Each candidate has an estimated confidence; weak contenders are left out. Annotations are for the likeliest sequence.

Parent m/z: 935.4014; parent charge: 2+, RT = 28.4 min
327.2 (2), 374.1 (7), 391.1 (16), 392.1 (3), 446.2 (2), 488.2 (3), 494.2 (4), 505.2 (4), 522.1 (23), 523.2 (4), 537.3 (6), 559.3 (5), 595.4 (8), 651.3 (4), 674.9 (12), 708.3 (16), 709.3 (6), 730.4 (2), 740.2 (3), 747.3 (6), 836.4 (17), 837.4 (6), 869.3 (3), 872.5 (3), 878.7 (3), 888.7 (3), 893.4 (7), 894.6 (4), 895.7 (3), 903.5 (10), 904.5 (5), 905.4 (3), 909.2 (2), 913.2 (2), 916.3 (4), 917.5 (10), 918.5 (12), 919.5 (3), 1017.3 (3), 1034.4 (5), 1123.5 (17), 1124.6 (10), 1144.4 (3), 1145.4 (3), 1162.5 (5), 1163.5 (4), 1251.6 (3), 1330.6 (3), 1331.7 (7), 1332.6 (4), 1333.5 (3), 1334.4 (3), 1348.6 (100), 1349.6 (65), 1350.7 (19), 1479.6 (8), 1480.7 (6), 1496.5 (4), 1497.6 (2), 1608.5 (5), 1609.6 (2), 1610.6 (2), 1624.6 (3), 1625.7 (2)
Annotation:
| m/z | ion |
|---|---|
| 537.3 | y4 |
| 651.3 | y5 |
| 708.3 | y6 |
| 836.4 | y7 |
| 1123.5 | y9 |
| 1251.6 | y10 |
| 1348.6 | y11 |
| 674.9 | y11(2+) |
| 1479.6 | y12 |
| 391.1 | b3 |
| 522.1 | b4 |
| 747.3 | b6 |
| 1034.4 | b8 |
| 1162.5 | b9 |
| 1333.5 | b11 |
| 1496.5 | b12 |
| 1624.6 | b13 |
| 1330.6 | y11-18 |
| 1331.7 | y11-17 |
| 505.2 | b4-17 |
| 916.3 | b7-17 |
| 1017.3 | b8-17 |
| 1144.4 | b9-18 |
| 494.2 | a4 |
| 392.1 | b3 iso1 |
| 523.2 | b4 iso1 |
| 709.3 | y6 iso1 |
| 837.4 | y7 iso1 |
| 1124.6 | y9 iso1 |
| 1163.5 | b9 iso1 |
| 1332.6 | y11-17 iso1 |
| 1334.4 | b11 iso1 |
| 1349.6 | y11 iso1 |
| 1480.7 | y12 iso1 |
| 1497.6 | b12 iso1 |
| 1625.7 | b13 iso1 |
Potential peptides:
1. NM[+15.9949]EMPQWTQGNYQAR, probability 0.99
PTMs: oxidation on M2 | Formula: C78H116N24O26S2 | Precursor error: -2.8 ppm | Backbone bonds with an ion: 10 of 14 | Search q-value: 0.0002 | Source protein: Encapsulin nanocompartment protein Rv1762c (Rv1762c, O06797) | Position in protein: 184-198 | Protein's organism: Mycobacterium tuberculosis | Precursor neutral mass: 1868.788 Da

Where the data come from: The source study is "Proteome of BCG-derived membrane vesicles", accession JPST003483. Source species: Mycobacterium tuberculosis variant bovis BCG. Enzyme used for proteolysis: trypsin. Instrument used: LTQ Orbitrap Velos Pro. Fragment m/z values are accurate only to about 0.5.